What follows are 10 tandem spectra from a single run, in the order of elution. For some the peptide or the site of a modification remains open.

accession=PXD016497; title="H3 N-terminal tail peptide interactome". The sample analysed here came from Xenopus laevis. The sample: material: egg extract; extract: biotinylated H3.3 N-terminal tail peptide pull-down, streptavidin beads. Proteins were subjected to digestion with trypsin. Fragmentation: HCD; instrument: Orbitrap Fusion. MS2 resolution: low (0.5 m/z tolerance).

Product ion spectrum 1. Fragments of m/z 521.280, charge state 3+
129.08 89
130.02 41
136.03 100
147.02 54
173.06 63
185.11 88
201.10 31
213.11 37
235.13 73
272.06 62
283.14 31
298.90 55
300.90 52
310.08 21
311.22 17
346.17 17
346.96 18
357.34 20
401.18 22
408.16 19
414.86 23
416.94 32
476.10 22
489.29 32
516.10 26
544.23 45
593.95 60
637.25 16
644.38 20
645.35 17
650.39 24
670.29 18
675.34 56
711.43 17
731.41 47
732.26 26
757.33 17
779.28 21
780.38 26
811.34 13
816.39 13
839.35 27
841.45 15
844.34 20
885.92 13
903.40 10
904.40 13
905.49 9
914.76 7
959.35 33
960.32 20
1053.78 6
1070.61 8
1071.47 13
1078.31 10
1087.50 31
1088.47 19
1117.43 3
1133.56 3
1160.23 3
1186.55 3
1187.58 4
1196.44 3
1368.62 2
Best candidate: VLYVQDSLKDEPR (almost certain, 99%)
Annotated peaks: 136.03 Imm-Y | 185.11 a2 | 201.10 y3^2+ | 213.11 b2 | 272.06 y2 | 401.18 y3 | 516.10 y4 | 544.23 y9^2+ | 593.95 y10^2+ | 637.25 b11-17^2+ or b11-18^2+ | 644.38 y5 | 675.34 y11^2+ | 757.33 y6 | 844.34 y7 | 959.35 y8 | 960.32 y8 13C | 1087.50 y9 | 1088.47 y9 13C | 1133.56 a10 | 1186.55 y10

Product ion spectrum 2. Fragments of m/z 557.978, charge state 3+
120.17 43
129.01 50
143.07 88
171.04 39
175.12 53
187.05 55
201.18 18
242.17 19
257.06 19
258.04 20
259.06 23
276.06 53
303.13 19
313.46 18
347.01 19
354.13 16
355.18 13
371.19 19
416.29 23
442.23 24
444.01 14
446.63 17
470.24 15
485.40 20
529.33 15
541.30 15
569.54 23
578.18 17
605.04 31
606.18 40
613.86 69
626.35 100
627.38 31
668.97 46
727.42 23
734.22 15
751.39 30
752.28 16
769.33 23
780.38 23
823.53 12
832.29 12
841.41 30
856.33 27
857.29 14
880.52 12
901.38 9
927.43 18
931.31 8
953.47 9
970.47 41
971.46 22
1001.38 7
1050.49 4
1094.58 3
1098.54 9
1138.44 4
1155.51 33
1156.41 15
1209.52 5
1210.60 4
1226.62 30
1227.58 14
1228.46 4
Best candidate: AVFQAGQENTPILKR (almost certain, 99%)
Annotated peaks: 120.17 Imm-F | 143.07 a2 | 171.04 b2 | 175.12 y1 | 259.06 b5^2+ | 303.13 y2 | 416.29 y3 or b8^2+ | 529.33 y4 | 578.18 y10^2+ | 613.86 y11^2+ | 626.35 y5 | 627.38 y5 13C | 668.97 y12-18^2+ | 727.42 y6 | 751.39 y13^2+ | 841.41 y7 | 953.47 y8-17 | 970.47 y8 | 971.46 y8 13C | 1098.54 y9 | 1155.51 y10 | 1156.41 y10 13C | 1209.52 y11-17 | 1210.60 y11-17 13C | 1226.62 y11 | 1227.58 y11 13C

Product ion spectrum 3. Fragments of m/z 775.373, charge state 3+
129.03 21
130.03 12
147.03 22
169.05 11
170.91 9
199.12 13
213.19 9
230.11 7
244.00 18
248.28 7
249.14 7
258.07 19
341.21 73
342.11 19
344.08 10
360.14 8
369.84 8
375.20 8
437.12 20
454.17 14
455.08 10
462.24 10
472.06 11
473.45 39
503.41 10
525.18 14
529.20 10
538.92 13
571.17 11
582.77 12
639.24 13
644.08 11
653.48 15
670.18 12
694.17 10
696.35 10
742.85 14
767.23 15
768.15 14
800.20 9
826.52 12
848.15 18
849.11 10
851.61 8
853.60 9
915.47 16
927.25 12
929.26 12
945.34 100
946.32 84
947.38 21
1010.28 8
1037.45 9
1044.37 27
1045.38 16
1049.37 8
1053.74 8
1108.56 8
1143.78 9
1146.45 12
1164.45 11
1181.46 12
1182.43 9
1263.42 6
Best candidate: QEPVANGAGNGDAVVPTNEEVEK (almost certain, 99%)
Annotated peaks: 129.03 y1-18 | 147.03 y1 | 230.11 a2 | 258.07 b2 | 375.20 y3 | 437.12 b4-17 | 454.17 b4 | 473.45 y8^2+ | 525.18 b5 | 639.24 b6 | 696.35 b7 | 767.23 b8 | 945.34 y8 | 1044.37 y9 | 1045.38 y9 13C | 1164.45 b13-17 | 1181.46 b13 | 1182.43 b13 13C | 1263.42 b14-17

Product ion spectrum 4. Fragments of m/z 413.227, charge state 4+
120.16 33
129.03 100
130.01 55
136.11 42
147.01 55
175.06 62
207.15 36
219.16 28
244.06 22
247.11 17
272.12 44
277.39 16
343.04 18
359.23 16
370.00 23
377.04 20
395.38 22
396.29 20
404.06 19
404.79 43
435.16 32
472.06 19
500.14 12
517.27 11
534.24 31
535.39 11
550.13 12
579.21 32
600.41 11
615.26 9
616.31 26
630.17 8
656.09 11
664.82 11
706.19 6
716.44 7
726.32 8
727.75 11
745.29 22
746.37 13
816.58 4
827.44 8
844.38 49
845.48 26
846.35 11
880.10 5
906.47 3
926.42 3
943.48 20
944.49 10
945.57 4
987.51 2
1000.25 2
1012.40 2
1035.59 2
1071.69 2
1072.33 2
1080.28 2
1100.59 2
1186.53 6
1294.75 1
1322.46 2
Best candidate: SSFAADKVVEEIRAK (almost certain, 99%)
Annotated peaks: 120.16 Imm-F | 129.03 y1-18 | 147.01 y1 | 175.06 b2 | 244.06 y4^2+ | 404.06 b8^2+ | 472.06 y8^2+ | 579.21 b6 | 616.31 y5 | 664.82 y12^2+ | 745.29 y6 | 746.37 y6 13C | 827.44 y7-17 | 844.38 y7 | 845.48 y7 13C | 926.42 y8-17 | 943.48 y8 | 944.49 y8 13C | 1071.69 y9 | 1186.53 y10

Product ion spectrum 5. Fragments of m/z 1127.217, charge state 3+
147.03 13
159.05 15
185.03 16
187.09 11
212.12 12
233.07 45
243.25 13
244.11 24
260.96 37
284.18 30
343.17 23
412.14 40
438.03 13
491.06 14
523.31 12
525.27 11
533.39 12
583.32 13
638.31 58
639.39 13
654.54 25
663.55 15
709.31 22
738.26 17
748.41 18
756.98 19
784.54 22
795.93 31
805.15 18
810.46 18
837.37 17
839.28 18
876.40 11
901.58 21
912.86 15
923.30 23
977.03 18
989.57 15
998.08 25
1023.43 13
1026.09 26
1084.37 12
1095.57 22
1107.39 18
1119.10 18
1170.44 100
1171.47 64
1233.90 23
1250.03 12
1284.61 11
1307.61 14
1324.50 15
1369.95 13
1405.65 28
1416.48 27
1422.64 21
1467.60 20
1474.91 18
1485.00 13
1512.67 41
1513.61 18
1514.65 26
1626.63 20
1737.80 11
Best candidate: SVPYPPQAESQVQTLQNPSGTPYNSAPEPAPK (highly likely, 90%)
Annotated peaks: 147.03 y1 | 159.05 a2 | 187.09 b2 | 244.11 y2 | 284.18 b3 | 412.14 y4 | 523.31 y5-18 | 638.31 y6 | 639.39 y6 13C | 709.31 y7 | 756.98 y15^2+ or b14^2+ | 1170.44 y11 | 1171.47 y11 13C | 1369.95 y26^2+ | 1467.60 y28^2+ | 1485.00 b28^2+ | 1512.67 y15 or b14 | 1626.63 y16

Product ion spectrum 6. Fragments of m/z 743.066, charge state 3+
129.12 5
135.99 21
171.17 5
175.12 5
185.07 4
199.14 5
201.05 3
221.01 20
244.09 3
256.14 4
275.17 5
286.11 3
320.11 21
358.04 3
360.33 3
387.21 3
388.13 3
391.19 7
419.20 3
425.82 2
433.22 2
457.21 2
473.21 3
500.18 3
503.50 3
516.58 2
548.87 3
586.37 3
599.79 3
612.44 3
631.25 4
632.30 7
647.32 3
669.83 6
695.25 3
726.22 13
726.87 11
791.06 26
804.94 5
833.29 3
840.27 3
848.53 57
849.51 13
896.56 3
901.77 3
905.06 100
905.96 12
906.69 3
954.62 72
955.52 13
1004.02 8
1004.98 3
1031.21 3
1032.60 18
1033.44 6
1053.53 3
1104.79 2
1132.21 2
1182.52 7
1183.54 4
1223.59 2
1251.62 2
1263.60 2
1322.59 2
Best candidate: YGVVLDEIRPNANAELQAVR (almost certain, 99%)
Annotated peaks: 135.99 Imm-Y | 175.12 y1 | 221.01 b2 | 256.14 y2-18 | 320.11 b3 | 419.20 b4 | 473.21 y4 | 586.37 y5 | 647.32 b6 | 726.22 y13^2+ | 791.06 y14^2+ | 848.53 y15^2+ | 905.06 y16^2+ | 954.62 y17^2+ | 1004.02 y18^2+ | 1032.60 y19^2+ | 1182.52 y11 | 1183.54 y11 13C

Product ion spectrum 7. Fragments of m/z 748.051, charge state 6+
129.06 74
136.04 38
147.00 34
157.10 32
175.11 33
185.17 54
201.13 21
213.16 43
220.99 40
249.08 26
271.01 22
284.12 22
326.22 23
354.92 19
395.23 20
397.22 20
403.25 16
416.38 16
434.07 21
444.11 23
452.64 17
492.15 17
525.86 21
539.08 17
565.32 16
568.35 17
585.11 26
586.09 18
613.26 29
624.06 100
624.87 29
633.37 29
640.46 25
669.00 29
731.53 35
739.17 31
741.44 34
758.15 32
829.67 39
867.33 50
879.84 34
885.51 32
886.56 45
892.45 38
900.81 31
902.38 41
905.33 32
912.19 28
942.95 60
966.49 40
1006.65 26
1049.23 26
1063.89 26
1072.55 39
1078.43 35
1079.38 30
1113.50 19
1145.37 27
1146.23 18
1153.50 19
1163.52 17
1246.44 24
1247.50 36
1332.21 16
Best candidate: VEAIYTKFESSPEHDVLLTEIYGEQAWALLTLYGKSPER (about even, 50%); alternatively PQMEVTTKYQSDFPTPHSLPQQTRAALPPPDNLGVNTHLR selected as M+1 (less likely, 10%)
Different peptides fit this precursor.
Annotated peaks, taking the likeliest candidate: 136.04 Imm-Y | 157.10 y1-18 | 175.11 y1 | 201.13 a2 or y3^2+ | 395.23 b4-18 | 403.25 b7^2+ | 525.86 y9^2+ | 585.11 b10^2+ | 741.44 b13^2+ | 867.33 b15^2+ or y15^2+ | 1145.37 b20^2+ or b30^3+ | 1163.52 y10

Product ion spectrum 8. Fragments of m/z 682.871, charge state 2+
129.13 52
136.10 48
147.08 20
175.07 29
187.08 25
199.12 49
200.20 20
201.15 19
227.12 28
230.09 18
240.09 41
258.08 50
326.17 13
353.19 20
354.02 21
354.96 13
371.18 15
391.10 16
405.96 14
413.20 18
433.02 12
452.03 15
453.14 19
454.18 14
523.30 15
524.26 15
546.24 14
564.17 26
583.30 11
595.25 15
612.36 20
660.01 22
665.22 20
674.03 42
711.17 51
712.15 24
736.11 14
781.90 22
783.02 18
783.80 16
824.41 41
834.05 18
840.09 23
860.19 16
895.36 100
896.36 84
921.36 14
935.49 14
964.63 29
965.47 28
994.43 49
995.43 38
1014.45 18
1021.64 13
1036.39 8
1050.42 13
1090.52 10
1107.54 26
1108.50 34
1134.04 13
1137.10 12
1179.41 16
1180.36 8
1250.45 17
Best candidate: QEIVALFNAFGR (almost certain, 99%)
Annotated peaks: 175.07 y1 | 230.09 a2 | 240.09 b2-18 | 258.08 b2 | 353.19 b3-18 | 354.02 b3-17 | 371.18 b3 | 453.14 b4-17 | 523.30 b5-18 | 546.24 y5-18 | 564.17 y5 | 674.03 prec-18^2+ | 711.17 y6 | 712.15 y6 13C | 824.41 y7 | 895.36 y8 | 994.43 y9 | 995.43 y9 13C | 1090.52 y10-17 | 1107.54 y10

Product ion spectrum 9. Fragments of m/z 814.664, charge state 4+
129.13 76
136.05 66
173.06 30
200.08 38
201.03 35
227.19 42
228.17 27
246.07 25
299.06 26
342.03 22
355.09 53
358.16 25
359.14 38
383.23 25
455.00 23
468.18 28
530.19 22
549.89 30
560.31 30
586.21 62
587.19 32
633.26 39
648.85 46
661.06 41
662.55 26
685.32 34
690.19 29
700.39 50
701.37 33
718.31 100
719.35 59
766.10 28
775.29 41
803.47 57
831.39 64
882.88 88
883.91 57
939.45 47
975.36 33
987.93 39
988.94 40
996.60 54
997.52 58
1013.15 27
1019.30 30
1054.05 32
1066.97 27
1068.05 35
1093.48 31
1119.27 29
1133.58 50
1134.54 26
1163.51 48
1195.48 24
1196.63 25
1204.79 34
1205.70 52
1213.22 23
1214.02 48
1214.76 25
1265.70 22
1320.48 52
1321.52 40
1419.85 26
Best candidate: RLIFSTITSNMNLSEEVDLEDYVARPDK (almost certain, 99%)
Annotated peaks: 136.05 Imm-Y | 342.03 y3-17 | 355.09 a3 | 359.14 y3 | 383.23 b3 | 530.19 b4 | 586.21 y5 | 633.26 b11^2+ | 685.32 y6 | 690.19 b12^2+ or a6 | 718.31 b6 | 719.35 b6 13C | 775.29 y20^3+ or y13^2+ | 831.39 b7 | 882.88 y15^2+ | 939.45 y16^2+ | 996.60 y17^2+ | 1119.27 y19^2+ | 1133.58 b10 | 1134.54 b10 13C | 1195.48 b21-18^2+ | 1204.79 b21^2+ | 1205.70 y10 | 1213.22 y21^2+ | 1320.48 y11 | 1321.52 y11 13C

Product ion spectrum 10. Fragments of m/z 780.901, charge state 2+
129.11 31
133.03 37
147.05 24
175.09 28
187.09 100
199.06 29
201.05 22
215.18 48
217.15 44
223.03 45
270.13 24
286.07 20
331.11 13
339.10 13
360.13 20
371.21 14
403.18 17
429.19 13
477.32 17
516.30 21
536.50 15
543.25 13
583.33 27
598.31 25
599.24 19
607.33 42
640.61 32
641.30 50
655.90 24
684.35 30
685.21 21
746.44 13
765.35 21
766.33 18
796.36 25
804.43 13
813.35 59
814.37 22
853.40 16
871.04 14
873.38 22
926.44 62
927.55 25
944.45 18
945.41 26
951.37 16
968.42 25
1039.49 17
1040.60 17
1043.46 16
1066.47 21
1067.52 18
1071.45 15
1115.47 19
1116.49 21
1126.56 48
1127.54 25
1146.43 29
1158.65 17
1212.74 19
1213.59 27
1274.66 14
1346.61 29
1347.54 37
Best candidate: TIAECVADELINAAK (almost certain, 99%)
Annotated peaks: 129.11 y1-18 | 147.05 y1 | 187.09 a2 | 201.05 y2-17 | 215.18 b2 | 286.07 b3 | 403.18 y4 | 516.30 y5 | 873.38 y8 | 944.45 y9 | 1043.46 y10 | 1146.43 y11 | 1158.65 b11 | 1346.61 y13